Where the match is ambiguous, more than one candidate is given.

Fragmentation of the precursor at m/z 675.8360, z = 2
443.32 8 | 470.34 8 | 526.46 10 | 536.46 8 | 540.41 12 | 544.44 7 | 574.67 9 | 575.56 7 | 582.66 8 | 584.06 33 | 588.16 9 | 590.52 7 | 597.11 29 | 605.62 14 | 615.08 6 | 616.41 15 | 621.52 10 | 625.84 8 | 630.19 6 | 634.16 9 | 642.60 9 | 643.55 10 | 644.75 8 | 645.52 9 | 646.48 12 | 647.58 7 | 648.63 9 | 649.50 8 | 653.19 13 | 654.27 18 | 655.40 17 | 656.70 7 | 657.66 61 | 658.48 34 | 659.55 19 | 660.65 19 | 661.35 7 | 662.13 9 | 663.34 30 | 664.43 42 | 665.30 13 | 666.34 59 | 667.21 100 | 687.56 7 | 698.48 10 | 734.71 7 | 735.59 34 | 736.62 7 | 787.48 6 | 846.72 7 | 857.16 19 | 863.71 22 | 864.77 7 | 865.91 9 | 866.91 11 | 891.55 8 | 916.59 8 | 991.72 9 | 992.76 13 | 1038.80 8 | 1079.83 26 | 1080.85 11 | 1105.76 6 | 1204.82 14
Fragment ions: [(621.52, "y6"), (735.59, "y8 +GG"), (863.71, "y9 +Q"), (992.76, "y10 +E"), (1079.83, "y11 +S"), (597.11, "y12^2 +I"), (616.41, "b6"), (787.48, "b9 +GGG"), (991.72, "b11 +GF"), (1105.76, "b12 +N"), (1204.82, "b13 +V"), (846.72, "y9-NH3"), (645.52, "a7"), (667.21, "precursor-H2O^2"), (736.62, "y8+i"), (864.77, "y9+i"), (1080.85, "y11+i")]
Rank 1: SAISEQGGGGFNVK
Match confidence: 0.99
Modifications: none
Formula: C57H91N17O21
Precursor error: -0.1 ppm
Bond coverage: 10 of 13
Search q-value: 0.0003
Protein match: Allene oxide synthase (SELMODRAFT_120083, D8SM53)
Residues: 313-326
Organism: Selaginella moellendorffii
Observed mass: 1349.657 Da
Residues whose order the peaks leave open: S1-A2, G10-F11

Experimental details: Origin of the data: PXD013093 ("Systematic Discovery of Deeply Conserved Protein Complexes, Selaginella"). The sample was sourced from Selaginella moellendorffii. Sample details: run type: fraction series; material: green tissue; extract: native protein extract, size exclusion chromatography; fraction: SEC fraction 20. Protease used: trypsin. Instrument used: Orbitrap Fusion Lumos. Fragments were measured at unit resolution, so match them within 0.5 m/z.